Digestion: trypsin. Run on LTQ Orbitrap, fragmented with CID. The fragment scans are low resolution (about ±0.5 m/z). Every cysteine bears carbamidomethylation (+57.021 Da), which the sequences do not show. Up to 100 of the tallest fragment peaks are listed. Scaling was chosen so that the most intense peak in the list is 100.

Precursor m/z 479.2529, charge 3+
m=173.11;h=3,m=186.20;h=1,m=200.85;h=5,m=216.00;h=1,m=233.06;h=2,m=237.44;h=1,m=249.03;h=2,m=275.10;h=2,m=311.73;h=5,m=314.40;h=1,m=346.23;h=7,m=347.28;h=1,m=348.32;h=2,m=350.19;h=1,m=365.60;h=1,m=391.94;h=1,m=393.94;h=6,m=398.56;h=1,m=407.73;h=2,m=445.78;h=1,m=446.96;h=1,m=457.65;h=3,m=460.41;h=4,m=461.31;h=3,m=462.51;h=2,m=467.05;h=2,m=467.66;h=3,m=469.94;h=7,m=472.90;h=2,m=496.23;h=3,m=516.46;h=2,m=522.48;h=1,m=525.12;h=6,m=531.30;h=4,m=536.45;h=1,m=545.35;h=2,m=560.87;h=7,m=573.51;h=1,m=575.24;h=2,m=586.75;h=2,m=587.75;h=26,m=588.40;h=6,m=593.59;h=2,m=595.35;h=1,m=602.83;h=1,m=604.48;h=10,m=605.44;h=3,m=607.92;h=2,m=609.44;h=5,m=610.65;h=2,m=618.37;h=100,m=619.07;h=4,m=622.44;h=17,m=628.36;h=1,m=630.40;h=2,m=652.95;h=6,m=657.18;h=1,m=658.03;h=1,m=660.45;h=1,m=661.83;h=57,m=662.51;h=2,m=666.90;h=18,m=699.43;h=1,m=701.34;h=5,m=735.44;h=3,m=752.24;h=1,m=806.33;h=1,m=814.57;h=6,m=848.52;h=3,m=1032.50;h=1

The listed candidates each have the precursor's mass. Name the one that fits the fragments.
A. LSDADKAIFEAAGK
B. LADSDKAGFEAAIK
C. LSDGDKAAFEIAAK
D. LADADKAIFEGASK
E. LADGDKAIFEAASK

Option A. b and y ions matched to peaks: 17 for A, 9 for B, 6 for C, 2 for D and 1 for E.

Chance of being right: 0.99
Peak identities:
y3 275.10
y4 346.23
y6 622.44
y6++ 311.73
y7 735.44
y11++ 560.87
y12++ 618.37
y13++ 661.83
b7 701.34
b8 814.57
y6-H2O 604.48
a2 173.11
y6-H2O isotope 605.44